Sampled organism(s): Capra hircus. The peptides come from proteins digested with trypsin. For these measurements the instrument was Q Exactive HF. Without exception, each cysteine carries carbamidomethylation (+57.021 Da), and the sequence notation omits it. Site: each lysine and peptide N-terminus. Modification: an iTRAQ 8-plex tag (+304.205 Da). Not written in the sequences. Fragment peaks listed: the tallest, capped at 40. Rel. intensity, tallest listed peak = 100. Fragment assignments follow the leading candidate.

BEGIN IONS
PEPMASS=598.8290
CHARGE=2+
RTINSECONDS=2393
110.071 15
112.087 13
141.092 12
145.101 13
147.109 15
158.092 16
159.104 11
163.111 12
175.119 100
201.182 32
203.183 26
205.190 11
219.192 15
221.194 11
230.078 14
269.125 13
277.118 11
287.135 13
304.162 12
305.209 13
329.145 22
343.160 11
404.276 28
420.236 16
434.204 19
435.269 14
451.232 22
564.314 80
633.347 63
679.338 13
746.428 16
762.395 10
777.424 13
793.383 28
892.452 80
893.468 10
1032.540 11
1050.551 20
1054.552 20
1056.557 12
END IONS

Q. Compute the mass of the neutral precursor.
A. From (m/z − 1.00728) × 2 we get 1195.643 Da.

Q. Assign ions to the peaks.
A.
  112.087 immonium R-17
  158.092 y1-17
  175.119 y1
  304.162 y5^2
  305.209 whole tag
  343.160 internal VAGD
  420.236 b1
  435.269 y3
  762.395 b5
  777.424 y7

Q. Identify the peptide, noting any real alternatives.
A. DVAGDIFR
Conf.: 95%

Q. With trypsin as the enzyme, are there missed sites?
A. No site was missed.

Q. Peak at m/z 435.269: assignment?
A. The ion y3 accounts for m/z 435.269: the last 3 residues (IFR), charge 1+.

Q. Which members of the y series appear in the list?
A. y1, y3, y5 and y7.

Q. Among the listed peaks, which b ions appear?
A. b1 and b5.